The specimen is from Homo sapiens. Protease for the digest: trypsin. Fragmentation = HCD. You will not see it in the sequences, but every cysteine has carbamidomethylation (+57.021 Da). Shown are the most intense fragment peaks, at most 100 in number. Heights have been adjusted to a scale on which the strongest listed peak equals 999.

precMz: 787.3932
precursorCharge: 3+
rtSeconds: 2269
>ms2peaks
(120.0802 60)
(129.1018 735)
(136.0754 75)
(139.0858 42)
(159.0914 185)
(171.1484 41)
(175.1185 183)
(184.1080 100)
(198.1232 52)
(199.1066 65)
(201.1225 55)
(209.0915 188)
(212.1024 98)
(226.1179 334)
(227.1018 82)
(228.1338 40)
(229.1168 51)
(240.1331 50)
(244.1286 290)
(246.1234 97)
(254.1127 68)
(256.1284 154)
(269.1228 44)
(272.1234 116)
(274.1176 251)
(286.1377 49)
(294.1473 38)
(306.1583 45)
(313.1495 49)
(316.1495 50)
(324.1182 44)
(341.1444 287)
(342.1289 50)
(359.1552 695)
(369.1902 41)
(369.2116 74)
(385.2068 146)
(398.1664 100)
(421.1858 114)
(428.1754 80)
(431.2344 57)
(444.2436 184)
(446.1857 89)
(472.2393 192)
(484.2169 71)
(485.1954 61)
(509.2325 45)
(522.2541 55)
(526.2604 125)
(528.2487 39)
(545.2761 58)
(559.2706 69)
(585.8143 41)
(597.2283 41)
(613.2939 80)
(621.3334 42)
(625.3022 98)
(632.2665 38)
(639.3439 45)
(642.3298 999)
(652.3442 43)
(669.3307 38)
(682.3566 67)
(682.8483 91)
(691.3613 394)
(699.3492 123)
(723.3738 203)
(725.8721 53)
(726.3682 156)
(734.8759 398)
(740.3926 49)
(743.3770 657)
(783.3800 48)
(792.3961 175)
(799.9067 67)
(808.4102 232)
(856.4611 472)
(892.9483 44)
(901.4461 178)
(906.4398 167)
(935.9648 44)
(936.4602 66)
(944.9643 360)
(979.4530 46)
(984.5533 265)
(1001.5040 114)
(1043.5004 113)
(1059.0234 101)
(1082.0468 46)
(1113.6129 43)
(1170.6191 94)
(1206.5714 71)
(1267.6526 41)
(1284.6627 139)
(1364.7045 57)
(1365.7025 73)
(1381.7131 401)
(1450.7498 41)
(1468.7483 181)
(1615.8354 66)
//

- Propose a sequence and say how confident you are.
  DKDISWFSPNGEKLTPNQQR
Estimated probability: 0.99
Other possibilities: -

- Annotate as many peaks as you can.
  175.1185 is y_1 | 431.2344 is y_3 | 545.2761 is y_4 | 642.3298 is y_5 | 743.3770 is y_6 | 856.4611 is y_7 | 984.5533 is y_8 | 1170.6191 is y_10 | 585.8143 is y_10++ | 1284.6627 is y_11 | 1381.7131 is y_12 | 691.3613 is y_12++ | 1468.7483 is y_13 | 734.8759 is y_13++ | 808.4102 is y_14++ | 901.4461 is y_15++ | 944.9643 is y_16++ | 1001.5040 is y_17++ | 1059.0234 is y_18++ | 244.1286 is b_2 | 359.1552 is b_3 | 472.2393 is b_4 | 559.2706 is b_5 | 979.4530 is b_8 | 528.2487 is y_4-NH3 | 625.3022 is y_5-NH3 | 682.3566 is y_12-H2O++ | 682.8483 is y_12-NH3++ | 725.8721 is y_13-H2O++ | 726.3682 is y_13-NH3++ | 935.9648 is y_16-H2O++ | 936.4602 is y_16-NH3++ | 226.1179 is b_2-H2O | 227.1018 is b_2-NH3 | 341.1444 is b_3-H2O | 342.1289 is b_3-NH3 | 444.2436 is a_4 | 184.1080 is internal PN-CO | 199.1066 is internal TP | 201.1225 is internal IS | 212.1024 is internal PN | 229.1168 is internal DI | 246.1234 is internal SW-CO | 269.1228 is internal PNG | 274.1176 is internal SW | 313.1495 is internal TPN | 316.1495 is internal DIS | 398.1664 is internal PNGE | 421.1858 is internal SWF | 526.2604 is internal PNGEK | 639.3439 is internal PNGEKL | 120.0802 is imm(F) | 159.0914 is imm(W)

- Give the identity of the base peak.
  That's y_5 at m/z 642.3298, in other words the last 5 residues (PNQQR), charge 1+.